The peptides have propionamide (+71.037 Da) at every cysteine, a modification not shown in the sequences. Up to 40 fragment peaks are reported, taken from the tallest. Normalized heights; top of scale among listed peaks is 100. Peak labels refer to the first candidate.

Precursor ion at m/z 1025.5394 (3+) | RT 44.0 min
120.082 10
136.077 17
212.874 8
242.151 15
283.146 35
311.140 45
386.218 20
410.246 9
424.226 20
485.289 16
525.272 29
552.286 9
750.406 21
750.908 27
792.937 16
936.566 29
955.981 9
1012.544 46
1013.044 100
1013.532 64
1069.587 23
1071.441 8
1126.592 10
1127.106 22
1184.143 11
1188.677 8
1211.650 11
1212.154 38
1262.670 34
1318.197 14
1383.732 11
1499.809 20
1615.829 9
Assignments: 120.082 is imm. F, 136.077 is imm. Y, 242.151 is LQ internal, 283.146 is a2, 311.140 is b2, 386.218 is y3, 410.246 is IPQA internal, 424.226 is b3, 485.289 is y4, 525.272 is PQAID internal, 552.286 is b4, 750.406 is y13++, 750.908 is y13++ isotope, 936.566 is y8, 1012.544 is y18++, 1013.044 is y18++ isotope, 1126.592 is y20++, 1211.650 is y22++, 1499.809 is y13
First choice: YFLQTGLDIPQAIDPVDHDPIQIVPNR 90%
Formula: C140H216N36O42; Error: +3.0 ppm; Share of listed intensity explained: 64%; Backbone bonds with an ion: 10 of 26; Protein: Sporulation-control protein (SAMN02745219_00241, A0A1M6ARB1); Residues: 110-136; Residues whose order the peaks leave open: Y1-F2, G6-L7, D8-I9, P10-D14, P15-D19, P20-I23, P25-R27

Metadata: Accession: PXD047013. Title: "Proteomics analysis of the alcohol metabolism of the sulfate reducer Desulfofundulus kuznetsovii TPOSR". The sample originates from Desulfofundulus sp. TPOSR. Proteolytic enzyme: trypsin. MS/MS on Orbitrap Exploris 480, fragmentation by HCD.